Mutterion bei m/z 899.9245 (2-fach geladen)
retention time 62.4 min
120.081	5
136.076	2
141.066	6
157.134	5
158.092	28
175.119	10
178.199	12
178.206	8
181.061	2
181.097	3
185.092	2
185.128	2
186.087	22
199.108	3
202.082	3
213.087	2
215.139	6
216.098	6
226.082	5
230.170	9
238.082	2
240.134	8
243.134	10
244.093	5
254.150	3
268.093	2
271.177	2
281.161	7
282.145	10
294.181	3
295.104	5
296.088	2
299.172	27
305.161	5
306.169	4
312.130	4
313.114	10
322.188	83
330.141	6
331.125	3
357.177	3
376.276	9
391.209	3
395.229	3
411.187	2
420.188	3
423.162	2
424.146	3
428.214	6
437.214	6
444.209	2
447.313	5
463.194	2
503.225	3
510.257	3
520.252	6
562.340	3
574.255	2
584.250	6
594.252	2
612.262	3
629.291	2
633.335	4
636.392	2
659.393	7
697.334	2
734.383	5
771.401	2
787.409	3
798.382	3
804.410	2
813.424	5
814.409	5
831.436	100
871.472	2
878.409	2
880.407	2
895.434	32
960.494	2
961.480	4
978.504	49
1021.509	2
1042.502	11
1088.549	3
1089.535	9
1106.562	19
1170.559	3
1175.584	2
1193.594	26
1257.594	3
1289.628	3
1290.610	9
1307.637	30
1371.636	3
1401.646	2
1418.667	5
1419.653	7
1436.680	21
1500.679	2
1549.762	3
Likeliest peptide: NALENSQFPTIM[Oxidation]DFR
Estimated confidence: 0.99
Calculated monoisotopic mass: 1797.8356 Da; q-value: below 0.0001; Protein match: Apolipoprotein B-100 (Apob, E9Q414); Protein's organism: Mus musculus; Order not fixed by the main ion series: N1-A2
Ion assignments: 175.119 = y1, 322.188 = y2, 437.214 = y3, 584.250 = y4, 697.334 = y5, 798.382 = y6, 895.434 = y7, 1042.502 = y8, 1170.559 = y9, 1257.594 = y10, 1371.636 = y11, 1500.679 = y12, 186.087 = b2, 299.172 = b3, 428.214 = b4, 629.291 = b6, 305.161 = y2-NH3, 420.188 = y3-NH3, 520.252 = y4-CH4SO, 633.335 = y5-CH4SO, 734.383 = y6-CH4SO, 831.436 = y7-CH4SO, 878.409 = y7-NH3, 978.504 = y8-CH4SO, 1106.562 = y9-CH4SO, 1193.594 = y10-CH4SO, 1307.637 = y11-CH4SO, 1436.680 = y12-CH4SO, 1549.762 = y13-CH4SO, 281.161 = b3-H2O, 282.145 = b3-NH3, 411.187 = b4-NH3, 612.262 = b6-NH3, 158.092 = a2, 271.177 = a3, 312.130 = int NSQ-H2O, 313.114 = int ENS-H2O, 330.141 = int NSQ, 331.125 = int ENS, 357.177 = int LEN, 444.209 = int LENS, 574.255 = int PTIM[Oxidation]D, 120.081 = imm F

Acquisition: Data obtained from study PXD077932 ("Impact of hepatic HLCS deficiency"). Species: Mus musculus. Cleaved with trypsin. Tandem mass spectra were obtained on Orbitrap Fusion Lumos by means of HCD fragmentation.